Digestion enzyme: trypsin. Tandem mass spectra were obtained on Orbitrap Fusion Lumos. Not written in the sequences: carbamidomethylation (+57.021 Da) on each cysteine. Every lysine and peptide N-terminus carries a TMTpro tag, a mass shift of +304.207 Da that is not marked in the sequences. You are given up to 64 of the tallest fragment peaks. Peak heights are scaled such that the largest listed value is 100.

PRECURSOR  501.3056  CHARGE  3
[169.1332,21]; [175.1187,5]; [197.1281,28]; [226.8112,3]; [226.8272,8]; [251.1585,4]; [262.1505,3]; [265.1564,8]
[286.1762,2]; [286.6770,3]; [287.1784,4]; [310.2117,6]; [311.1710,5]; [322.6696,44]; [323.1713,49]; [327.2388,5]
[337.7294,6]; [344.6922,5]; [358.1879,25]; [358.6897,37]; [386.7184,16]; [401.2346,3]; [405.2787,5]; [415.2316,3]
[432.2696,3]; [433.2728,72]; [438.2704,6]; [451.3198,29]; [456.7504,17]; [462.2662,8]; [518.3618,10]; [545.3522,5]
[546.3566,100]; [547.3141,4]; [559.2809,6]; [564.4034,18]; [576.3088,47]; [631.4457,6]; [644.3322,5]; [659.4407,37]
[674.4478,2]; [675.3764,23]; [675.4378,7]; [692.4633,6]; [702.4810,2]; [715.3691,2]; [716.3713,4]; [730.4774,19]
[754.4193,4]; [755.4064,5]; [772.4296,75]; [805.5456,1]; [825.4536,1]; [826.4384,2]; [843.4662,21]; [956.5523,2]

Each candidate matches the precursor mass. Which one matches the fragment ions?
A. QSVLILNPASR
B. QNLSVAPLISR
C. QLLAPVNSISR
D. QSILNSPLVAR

QLLAPVNSISR, labeled C. Matches (b and y ions) = 3 for A, 4 for B, 13 for C and 2 for D.

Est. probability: 0.99
Interpreted peaks: b2 at 546.3566 | y7 at 772.4296 | b1 at 433.2728 | y5 at 576.3088 | b3 at 659.4407 | PV internal at 197.1281 | y6 at 675.3764 | y8 at 843.4662 | PV-CO internal at 169.1332 | b4 at 730.4774 | y7++ at 386.7184 | a2 at 518.3618 | y4 at 462.2662 | y5-NH3 at 559.2809 | a3 at 631.4457 | y1 at 175.1187 | y7-NH3 at 755.4064 | PVN internal at 311.1710 | a1 at 405.2787 | y7-H2O at 754.4193 | y2 at 262.1505 | y8-NH3 at 826.4384 | y9 at 956.5523 | a4 at 702.4810 | y8-H2O at 825.4536